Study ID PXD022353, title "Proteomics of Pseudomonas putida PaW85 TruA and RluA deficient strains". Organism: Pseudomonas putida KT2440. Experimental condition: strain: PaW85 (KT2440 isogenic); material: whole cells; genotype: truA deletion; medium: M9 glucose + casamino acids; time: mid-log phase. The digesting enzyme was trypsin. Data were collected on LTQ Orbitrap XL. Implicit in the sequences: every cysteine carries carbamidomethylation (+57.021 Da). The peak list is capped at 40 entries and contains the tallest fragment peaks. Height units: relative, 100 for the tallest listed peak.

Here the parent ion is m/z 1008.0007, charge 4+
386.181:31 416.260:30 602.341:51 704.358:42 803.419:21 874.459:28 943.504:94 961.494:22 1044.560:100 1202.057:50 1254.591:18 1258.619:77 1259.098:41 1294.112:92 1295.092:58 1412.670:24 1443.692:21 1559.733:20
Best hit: AWQLPEQYRGANSNMHATEAFLALADVTGNGLWLQR
Posterior probability: 60%
Other candidates: none of these (confidence 40%)
What each peak is:
386.181  b3+
416.260  y3+
602.341  y4+
943.504  y8+
1044.560  y9+
1202.057  b21++
1294.112  b23++
1443.692  b26++